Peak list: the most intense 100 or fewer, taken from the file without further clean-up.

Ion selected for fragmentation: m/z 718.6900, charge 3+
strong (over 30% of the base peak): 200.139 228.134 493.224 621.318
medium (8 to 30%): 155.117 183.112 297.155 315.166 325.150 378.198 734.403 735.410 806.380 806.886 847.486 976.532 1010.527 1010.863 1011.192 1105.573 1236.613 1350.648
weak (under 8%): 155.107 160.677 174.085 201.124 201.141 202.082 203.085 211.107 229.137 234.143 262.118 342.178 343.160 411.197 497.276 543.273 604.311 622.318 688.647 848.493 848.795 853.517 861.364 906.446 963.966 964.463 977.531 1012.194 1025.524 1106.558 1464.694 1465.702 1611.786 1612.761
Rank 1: NLNSLFNNMEELIKDGSSK selected as M+1
Confidence: 0.90
Chemical formula: C91H149N25O33S
Calculated mass: 2152.0470 Da
Matched intensity: 78%
Protein: Kinesin-like protein KIF11 (KIF11, P52732)
Protein positions: 537-555
Neutral mass: 2153.048 Da (M+1 peak)
Order not fixed by the main ion series: N1-L2, S4-L5, G16-S17, S18-K19
Annotation: 174.085 -> NS-CO internal, 183.112 -> SL-H2O internal, 200.139 -> a2, 201.124 -> SL internal, 201.141 -> a2 13C, 202.082 -> NS internal, 211.107 -> b2-NH3, 228.134 -> b2, 229.137 -> b2 13C, 234.143 -> y2, 262.118 -> FN internal, 297.155 -> LNS-H2O internal, 315.166 -> LNS internal, 325.150 -> b3-NH3, 342.178 -> b3, 378.198 -> y4, 411.197 -> b4-H2O, 493.224 -> y5, 621.318 -> y6, 622.318 -> y6 13C, 734.403 -> y7, 735.410 -> y7 13C, 806.380 -> y14++, 806.886 -> y14++ 13C, 847.486 -> y8, 848.493 -> y8 13C, 906.446 -> y16++, 976.532 -> y9, 977.531 -> y9 13C, 1105.573 -> y10, 1236.613 -> y11, 1350.648 -> y12, 1464.694 -> y13, 1465.702 -> y13 13C, 1611.786 -> y14

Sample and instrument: Sample source (organism): Homo sapiens. Recorded for this sample: material: cultured cells; fraction: HILIC fraction 11. Proteolysis was carried out with trypsin. Spectra were acquired by HCD fragmentation.